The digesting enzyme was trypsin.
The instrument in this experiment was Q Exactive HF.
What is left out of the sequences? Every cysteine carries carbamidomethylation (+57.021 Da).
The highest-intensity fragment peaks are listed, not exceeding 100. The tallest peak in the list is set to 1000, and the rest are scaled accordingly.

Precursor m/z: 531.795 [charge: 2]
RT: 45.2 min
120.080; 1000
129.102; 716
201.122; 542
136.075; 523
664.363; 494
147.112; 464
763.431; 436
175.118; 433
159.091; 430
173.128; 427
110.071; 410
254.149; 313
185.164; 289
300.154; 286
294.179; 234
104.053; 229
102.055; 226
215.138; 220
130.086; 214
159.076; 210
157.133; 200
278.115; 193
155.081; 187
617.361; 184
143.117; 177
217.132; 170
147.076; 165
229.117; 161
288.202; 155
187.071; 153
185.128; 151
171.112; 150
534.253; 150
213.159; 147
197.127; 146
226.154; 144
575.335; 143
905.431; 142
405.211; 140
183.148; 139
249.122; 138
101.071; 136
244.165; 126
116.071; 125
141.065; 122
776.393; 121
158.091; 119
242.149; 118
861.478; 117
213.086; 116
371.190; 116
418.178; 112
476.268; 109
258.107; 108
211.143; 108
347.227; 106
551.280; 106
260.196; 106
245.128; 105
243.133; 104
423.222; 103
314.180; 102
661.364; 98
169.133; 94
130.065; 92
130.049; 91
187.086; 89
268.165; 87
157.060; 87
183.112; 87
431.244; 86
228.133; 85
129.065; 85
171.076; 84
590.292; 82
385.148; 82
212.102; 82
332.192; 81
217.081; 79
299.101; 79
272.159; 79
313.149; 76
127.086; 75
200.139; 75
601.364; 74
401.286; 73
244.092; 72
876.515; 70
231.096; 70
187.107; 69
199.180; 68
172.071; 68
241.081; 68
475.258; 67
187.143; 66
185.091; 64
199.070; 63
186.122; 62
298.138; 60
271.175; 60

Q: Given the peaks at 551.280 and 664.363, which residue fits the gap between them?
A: The gap amounts to 113.083; the matching residue is leucine or isoleucine (L/I) at residue mass 113.084.

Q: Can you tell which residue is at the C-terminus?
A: It is lysine (K).

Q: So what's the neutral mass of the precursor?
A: 1061.575 Da, calculated as (m/z − 1.00728) × 2.

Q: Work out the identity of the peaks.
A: 147.112 is y1 +K; 294.179 is y2 +F; 423.222 is y3 +E; 551.280 is y4 +Q; 664.363 is y5 +L; 763.431 is y6 +V; 876.515 is y7 +I; 187.071 is b2 +AD; 300.154 is b3 +I; 129.102 is y1-18; 130.086 is y1-17; 405.211 is y3-18; 534.253 is y4-17; 159.076 is a2; 272.159 is a3; 371.190 is internal LQE; 101.071 is immonium Q; 102.055 is immonium E; 120.080 is immonium F

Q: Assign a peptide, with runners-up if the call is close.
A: ADIVLQEFK - 0.99

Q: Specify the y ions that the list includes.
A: y1, y2, y3, y4, y5, y6 and y7.